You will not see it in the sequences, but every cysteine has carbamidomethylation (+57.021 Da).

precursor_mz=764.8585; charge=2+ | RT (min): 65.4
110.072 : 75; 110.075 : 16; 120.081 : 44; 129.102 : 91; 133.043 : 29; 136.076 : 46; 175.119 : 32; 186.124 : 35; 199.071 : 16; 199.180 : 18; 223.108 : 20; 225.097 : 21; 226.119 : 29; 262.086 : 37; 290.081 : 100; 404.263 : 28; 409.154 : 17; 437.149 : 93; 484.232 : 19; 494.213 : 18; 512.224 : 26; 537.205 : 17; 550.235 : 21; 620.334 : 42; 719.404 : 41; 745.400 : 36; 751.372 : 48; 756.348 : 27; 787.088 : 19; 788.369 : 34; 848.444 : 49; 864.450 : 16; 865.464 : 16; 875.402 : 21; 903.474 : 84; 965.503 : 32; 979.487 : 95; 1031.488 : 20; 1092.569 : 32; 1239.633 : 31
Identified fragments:
175.119: y1 +R
404.263: y3 +KT
620.334: y5 +TD
719.404: y6 +V
848.444: y7 +E
979.487: y8 +M
1092.569: y9 +I
1239.633: y10 +F
290.081: b2 +CE
437.149: b3 +F
550.235: b4 +I
133.043: a1
262.086: a2
409.154: a3
756.348: p-NH3^2
120.081: immonium F
Match: CEFIMEVTDKTR (prob. 0.99)
Mods: only the fixed ones | Elemental formula: C64H105N17O22S2 | Calculated monoisotopic mass: 1527.7062 Da | Share of listed intensity explained: 48% | Bond coverage: 8 of 11 | Stretches of unproven order: C1-E2, T8-D9, K10-T11

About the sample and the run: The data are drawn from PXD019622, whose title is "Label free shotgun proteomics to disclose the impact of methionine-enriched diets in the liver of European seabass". Sample species: Dicentrarchus labrax. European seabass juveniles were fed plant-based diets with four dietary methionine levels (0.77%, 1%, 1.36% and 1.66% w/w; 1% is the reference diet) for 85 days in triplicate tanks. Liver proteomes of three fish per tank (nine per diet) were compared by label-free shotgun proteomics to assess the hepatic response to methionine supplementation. Experimental condition: material: liver; time: 85 days of feeding. Enzyme used for proteolysis: trypsin. Analysis was carried out on Q Exactive.